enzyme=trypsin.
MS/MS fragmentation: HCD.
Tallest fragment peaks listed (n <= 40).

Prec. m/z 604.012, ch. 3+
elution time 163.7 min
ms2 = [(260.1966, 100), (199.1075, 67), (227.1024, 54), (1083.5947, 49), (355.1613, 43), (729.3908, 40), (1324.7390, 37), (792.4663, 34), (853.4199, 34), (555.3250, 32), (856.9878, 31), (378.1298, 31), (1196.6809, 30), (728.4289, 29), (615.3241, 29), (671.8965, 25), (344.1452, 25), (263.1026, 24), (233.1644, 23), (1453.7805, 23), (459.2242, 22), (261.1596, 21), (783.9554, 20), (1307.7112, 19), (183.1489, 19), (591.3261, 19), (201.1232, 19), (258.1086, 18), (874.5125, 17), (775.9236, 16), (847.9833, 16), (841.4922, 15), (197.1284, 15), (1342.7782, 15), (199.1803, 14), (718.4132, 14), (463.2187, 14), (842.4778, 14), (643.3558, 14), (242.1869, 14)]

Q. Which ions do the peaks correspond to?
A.
260.20 → y2 +LK
718.41 → y6
874.51 → y7 +R
1342.78 → y11
671.90 → y11^2
792.47 → y13^2 +QL
856.99 → y14^2 +E
227.10 → b2 +PE
355.16 → b3 +Q
775.92 → b13^2
242.19 → y2-18
783.96 → y13-17^2
847.98 → y14-18^2
199.11 → a2
197.13 → internal-PV
258.11 → internal-EQ
263.10 → internal-FD
459.22 → internal-PVFD

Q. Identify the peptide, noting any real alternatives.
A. PEQLNQLLRPVFDLK
Reliability: 0.99

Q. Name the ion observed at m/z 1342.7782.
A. The identity of the m/z 1342.7782 peak is y11: the last 11 residues (NQLLRPVFDLK), charge 1+.

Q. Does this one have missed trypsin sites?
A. No missed cleavages.

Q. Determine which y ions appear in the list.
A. y2, y6, y7, y11, y13 and y14.

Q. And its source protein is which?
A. Pyruvate, phosphate dikinase (ppd, Q8KBV0), residues 392 to 406.